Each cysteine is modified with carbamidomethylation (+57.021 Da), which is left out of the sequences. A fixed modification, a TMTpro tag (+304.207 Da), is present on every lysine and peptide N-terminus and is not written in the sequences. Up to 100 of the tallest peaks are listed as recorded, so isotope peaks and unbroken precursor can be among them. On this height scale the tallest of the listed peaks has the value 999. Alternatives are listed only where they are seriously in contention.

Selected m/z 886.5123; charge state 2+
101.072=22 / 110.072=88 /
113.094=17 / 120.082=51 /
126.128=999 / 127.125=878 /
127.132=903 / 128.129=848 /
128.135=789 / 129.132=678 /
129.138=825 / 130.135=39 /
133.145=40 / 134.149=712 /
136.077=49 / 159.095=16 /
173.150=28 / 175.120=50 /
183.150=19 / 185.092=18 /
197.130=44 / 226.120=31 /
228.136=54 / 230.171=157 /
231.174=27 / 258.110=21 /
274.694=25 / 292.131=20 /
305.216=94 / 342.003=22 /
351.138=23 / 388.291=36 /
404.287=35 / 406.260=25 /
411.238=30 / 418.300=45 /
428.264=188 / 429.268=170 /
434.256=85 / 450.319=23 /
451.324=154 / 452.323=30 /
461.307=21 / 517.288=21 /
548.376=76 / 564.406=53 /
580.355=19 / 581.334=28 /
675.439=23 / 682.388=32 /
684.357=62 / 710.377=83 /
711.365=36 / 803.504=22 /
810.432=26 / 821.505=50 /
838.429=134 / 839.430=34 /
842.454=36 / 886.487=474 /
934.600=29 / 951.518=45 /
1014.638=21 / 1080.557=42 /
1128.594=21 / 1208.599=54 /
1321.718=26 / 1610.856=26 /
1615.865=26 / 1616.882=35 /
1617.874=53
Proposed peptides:
* EFEQIEQLK - almost certain
Precursor mass error: +4.9 ppm
Share of listed intensity explained: 78%
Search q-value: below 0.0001
Observed mass: 1771.010 Da
Residues the ladder does not order: none
Ion assignments: 451.324 -> y1, 564.406 -> y2, 821.505 -> y4, 934.600 -> y5, 434.256 -> b1, 581.334 -> b2, 710.377 -> b3, 838.429 -> b4, 951.518 -> b5, 1080.557 -> b6, 1208.599 -> b7, 1321.718 -> b8, 675.439 -> y3-NH3, 803.504 -> y4-H2O, 406.260 -> a1, 682.388 -> a3, 810.432 -> a4, 101.072 -> immonium Q, 120.082 -> immonium F, 305.216 -> tag ion, 126.128 -> tag reporter, 127.125 -> tag reporter, 127.132 -> tag reporter, 128.129 -> tag reporter, 128.135 -> tag reporter, 129.132 -> tag reporter, 129.138 -> tag reporter, 130.135 -> tag reporter, 133.145 -> tag reporter, 134.149 -> tag reporter, 839.430 -> b4 isotope

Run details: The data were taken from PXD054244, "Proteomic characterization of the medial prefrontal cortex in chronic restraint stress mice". The analysed material came from Mus musculus. Conditions of this sample: material: medial prefrontal cortex. Digested with trypsin. These spectra were measured on Orbitrap Fusion Lumos.